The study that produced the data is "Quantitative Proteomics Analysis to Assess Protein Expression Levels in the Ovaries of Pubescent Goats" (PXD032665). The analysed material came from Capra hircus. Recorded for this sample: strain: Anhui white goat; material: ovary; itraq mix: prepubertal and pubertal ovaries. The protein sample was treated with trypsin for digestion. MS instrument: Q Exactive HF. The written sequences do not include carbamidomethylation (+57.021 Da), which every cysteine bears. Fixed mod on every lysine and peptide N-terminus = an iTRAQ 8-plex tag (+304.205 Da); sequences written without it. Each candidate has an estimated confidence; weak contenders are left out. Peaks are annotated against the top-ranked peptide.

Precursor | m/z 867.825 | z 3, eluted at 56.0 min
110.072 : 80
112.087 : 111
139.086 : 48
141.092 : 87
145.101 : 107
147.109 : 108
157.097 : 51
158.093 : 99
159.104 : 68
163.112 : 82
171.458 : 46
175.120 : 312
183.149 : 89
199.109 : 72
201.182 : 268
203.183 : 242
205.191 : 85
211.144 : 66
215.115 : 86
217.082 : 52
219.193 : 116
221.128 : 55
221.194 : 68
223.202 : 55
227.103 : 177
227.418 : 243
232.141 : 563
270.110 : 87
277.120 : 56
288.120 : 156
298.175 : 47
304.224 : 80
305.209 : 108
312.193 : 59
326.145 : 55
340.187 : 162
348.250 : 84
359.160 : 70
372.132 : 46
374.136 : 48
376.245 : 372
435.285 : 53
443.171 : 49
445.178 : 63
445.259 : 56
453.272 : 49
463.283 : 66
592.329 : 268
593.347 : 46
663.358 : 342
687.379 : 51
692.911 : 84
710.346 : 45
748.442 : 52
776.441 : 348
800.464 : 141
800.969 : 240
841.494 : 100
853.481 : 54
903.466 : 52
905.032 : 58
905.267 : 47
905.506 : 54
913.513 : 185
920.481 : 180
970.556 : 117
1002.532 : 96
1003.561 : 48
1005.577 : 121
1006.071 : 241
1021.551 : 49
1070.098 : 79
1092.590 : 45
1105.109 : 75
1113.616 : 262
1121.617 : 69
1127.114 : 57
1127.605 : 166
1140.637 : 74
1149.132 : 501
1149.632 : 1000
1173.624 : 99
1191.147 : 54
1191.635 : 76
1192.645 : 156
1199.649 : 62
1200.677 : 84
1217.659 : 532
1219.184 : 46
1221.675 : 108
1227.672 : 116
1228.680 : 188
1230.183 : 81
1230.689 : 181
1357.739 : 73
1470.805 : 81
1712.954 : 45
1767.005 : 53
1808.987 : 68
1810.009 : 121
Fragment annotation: 175.120 y1; 232.141 y2; 710.346 y6; 920.481 y8; 1021.551 y9; 1217.659 y11; 687.379 y12²⁺; 800.464 y14²⁺; 913.513 y16²⁺; 1005.577 y18²⁺; 1070.098 y19²⁺; 1113.616 y20²⁺; 376.245 b1; 463.283 b2; 592.329 b3; 663.358 b4; 776.441 b5; 1002.532 b7; 692.911 b10²⁺; 841.494 b13²⁺; 158.093 y1-NH3; 215.115 y2-NH3; 903.466 y8-NH3; 1199.649 y11-H2O; 1808.987 y16-NH3; 1105.109 y20-NH3²⁺; 348.250 a1; 435.285 a2; 270.110 internal SEA-H2O; 288.120 internal SEA; 298.175 internal PVT; 312.193 internal TPI; 340.187 internal LPE; 453.272 internal LPEL; 112.087 immonium R-NH3; 800.969 y14²⁺ 13C; 1006.071 y18²⁺ 13C
Suggested sequence: ASEALPELLRPVTPITTFEGR
How sure: almost certain
Chemical formula: C110[13C]7H193N30[15N]O35 | Monoisotopic mass: 2600.4481 Da | Intensity explained: 46% | Protein: STE20-related kinase adapter protein alpha (STRADA, A0A452DS99) | Protein positions: 388-408 | Measured neutral mass: 2600.453 Da